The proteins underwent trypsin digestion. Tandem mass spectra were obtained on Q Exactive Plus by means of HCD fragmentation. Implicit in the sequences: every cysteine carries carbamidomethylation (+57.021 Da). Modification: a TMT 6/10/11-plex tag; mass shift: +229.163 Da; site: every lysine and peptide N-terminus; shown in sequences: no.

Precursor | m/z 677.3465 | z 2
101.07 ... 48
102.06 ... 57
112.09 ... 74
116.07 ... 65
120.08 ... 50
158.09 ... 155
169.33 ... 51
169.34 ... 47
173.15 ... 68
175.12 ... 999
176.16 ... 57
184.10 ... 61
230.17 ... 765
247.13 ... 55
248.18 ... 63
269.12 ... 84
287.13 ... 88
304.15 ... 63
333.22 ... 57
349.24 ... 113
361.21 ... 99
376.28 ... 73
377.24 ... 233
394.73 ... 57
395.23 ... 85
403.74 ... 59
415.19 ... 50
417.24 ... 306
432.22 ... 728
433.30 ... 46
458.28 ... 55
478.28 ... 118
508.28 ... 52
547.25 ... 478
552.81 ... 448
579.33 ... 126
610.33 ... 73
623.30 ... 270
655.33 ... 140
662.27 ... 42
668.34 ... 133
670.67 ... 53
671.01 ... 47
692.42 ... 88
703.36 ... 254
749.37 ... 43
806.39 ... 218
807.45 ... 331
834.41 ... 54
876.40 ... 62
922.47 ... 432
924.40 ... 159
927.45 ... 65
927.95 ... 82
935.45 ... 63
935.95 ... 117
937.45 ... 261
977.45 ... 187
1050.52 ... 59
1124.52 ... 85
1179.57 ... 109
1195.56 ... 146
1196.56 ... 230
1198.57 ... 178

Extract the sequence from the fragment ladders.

Precursor: m/z 677.3465; charge: 2+; neutral mass: 1352.678 Da.

y series, reading in from the C-terminus, initial value water plus a proton (19.018):
y1 175.12: +156.10 = R
y3 432.22: +257.10 = a mass that would fit A + W, or C(+57.02) + P, or E + Q
y4 547.25: +115.03 = D
y5 662.27: +115.02 = D
y7 876.40: +214.13 = a mass that would fit L/I + T
y8 977.45: +101.05 = T
How far from the last y ion to MH+? 376.24 = F with the terminal +229.16

b series, N-terminal end first, starting from the mass of a proton (1.007):
b1 377.24: +376.23 = F with the terminal +229.16
b2 478.28: +101.04 = T
b3 579.33: +101.05 = T
b4 692.42: +113.09 = L/I
b5 807.45: +115.03 = D
b6 922.47: +115.02 = D
b8 1179.57: +257.10 = a mass that would fit A + W, or C(+57.02) + P, or E + Q
End of the b ladder to MH+ - H2O: 156.11 = R

These steps get as far as FTTLDD[257.10]R, leaving the gaps open. L stands for leucine or isoleucine, which have the same mass.

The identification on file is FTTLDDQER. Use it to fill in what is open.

QE accounts for the 257.10 gap (calc. 257.101).
Calculated mass 1352.677 Da; observed 1352.678 Da.

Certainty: near certain
Ions assigned: imm. Q (101.07), imm. E (102.06), imm. R-NH3 (112.09), imm. F (120.08), y1-NH3 (158.09), y1 (175.12), tag ion (230.17), y2-NH3 (287.13), a1 (349.24), b1 (377.24), y3-NH3 (415.19), y3 (432.22), b2 (478.28), y4 (547.25), b3 (579.33), y5 (662.27), p-H2O++ (668.34), b4 (692.42), b5 (807.45), y7 (876.40), b6 (922.47), y8 (977.45), b8 (1179.57)